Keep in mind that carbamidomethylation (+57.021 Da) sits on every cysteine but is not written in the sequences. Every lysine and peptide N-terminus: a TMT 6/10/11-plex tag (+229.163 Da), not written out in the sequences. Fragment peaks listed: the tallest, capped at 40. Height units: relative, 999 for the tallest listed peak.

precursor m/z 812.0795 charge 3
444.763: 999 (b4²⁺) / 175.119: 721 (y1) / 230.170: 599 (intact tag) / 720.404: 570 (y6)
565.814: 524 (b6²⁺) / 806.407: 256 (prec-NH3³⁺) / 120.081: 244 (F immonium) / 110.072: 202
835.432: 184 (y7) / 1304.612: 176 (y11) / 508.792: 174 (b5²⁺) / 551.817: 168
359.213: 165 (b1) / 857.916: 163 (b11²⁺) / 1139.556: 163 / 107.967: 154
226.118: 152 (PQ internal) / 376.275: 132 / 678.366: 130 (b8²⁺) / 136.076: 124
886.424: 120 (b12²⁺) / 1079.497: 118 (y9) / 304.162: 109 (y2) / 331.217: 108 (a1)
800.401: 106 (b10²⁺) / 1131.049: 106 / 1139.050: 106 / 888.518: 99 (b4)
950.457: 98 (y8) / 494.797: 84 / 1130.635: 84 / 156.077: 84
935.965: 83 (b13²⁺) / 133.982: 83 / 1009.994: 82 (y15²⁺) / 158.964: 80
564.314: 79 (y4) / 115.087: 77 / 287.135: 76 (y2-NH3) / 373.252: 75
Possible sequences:
1. EGKDQNPQEDDGVFIER [very high, 99%]
Formula: C98[13C]8H166N26[15N]2O37; Precursor error: -0.5 ppm; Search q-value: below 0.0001; Protein match: E3 ubiquitin-protein ligase TRIM56 (Trim56, Q80VI1); Position in protein: 416-432; Organism: Mus musculus; Observed mass: 2433.217 Da; Residues whose order the peaks leave open: K3-D4, P7-Q8, F14-I15

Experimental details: Species of origin: Mus musculus. Recorded for this sample: material: CD4+ T cell blasts; extract: streptavidin affinity purification; mixed: p110δ-AviTag vs control pull-down, unstimulated vs TCR-stimulated. Cleaved with trypsin. Instrument = Q Exactive Plus; fragmentation = HCD.